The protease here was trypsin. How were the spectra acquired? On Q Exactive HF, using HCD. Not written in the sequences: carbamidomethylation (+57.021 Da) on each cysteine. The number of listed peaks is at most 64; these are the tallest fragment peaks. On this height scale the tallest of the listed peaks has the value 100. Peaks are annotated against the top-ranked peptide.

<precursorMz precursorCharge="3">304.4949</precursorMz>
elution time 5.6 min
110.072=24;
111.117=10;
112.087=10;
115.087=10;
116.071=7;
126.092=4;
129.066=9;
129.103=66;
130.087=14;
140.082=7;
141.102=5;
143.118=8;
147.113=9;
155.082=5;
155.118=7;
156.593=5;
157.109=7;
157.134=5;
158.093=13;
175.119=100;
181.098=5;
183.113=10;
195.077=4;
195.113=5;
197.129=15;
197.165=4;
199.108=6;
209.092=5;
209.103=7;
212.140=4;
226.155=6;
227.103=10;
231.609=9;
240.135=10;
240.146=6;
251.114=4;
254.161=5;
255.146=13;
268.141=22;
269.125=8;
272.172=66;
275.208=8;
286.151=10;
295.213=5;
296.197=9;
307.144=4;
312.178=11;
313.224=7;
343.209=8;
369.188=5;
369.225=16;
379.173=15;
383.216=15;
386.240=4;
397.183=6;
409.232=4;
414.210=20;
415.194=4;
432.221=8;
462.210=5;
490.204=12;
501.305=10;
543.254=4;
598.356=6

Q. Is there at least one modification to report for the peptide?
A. No, none to report.

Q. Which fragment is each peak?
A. R-17 immonium 112.087, y1-18 157.109, y1-17 158.093, y1 175.119, y2-18 254.161, y2-17 255.146, b2-18 268.141, b2-17 269.125, y2 272.172, b2 286.151, y3 369.225, b3-18 397.183, REQ internal 414.210, b3 415.194, b4 543.254

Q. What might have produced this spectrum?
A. EREQPPR (0.85); another sequence or form (0.15)

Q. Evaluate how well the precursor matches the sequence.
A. Computed m/z 304.4946, giving +0.9 ppm error.

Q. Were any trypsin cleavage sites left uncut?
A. After R2; 1 in total.